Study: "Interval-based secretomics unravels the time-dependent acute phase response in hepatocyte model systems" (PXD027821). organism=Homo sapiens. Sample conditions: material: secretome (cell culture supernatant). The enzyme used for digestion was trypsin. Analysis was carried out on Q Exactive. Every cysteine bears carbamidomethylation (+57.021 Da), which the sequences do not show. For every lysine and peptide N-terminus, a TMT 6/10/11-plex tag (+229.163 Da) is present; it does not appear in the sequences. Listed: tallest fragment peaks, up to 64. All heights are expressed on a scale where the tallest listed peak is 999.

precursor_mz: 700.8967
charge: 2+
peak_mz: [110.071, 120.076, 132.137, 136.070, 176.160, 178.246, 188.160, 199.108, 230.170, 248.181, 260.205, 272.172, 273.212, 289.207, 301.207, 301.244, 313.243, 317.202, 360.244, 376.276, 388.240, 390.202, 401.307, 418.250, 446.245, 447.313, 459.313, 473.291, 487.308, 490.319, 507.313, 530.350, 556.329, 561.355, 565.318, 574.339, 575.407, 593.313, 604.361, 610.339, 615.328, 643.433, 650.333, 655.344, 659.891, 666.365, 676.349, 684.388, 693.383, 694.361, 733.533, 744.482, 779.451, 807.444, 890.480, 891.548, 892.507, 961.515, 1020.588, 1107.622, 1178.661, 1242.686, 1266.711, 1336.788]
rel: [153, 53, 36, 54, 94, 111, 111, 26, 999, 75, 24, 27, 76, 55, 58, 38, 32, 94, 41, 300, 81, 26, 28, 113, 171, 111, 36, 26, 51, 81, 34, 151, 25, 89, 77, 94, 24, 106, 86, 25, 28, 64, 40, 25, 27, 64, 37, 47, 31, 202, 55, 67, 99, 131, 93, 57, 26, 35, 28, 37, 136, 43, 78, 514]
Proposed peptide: SEFTLM[Oxidation]AK
Est. probability: 0.99
Other candidates: none close
Mods: oxidation on M6
Calculated mass: 1399.7787 Da
Precursor error: +0.1 ppm
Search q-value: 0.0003
Source protein: Syntaxin-5 (STX5, Q13190)
Protein positions: 92-99
Residues whose order the peaks leave open: none
Fragment assignments: 376.276 is y1 +K, 447.313 is y2 +A, 317.202 is b1 +S, 446.245 is b2 +E, 593.313 is b3 +F, 694.361 is b4 +T, 807.444 is b5 +L, 530.350 is y3-64, 643.433 is y4-64, 744.482 is y5-64, 891.548 is y6-64, 1020.588 is y7-64, 676.349 is b4-18, 890.480 is b6-64, 961.515 is b7-64, 289.207 is a1, 418.250 is a2, 565.318 is a3, 666.365 is a4, 779.451 is a5, 230.170 is tag ion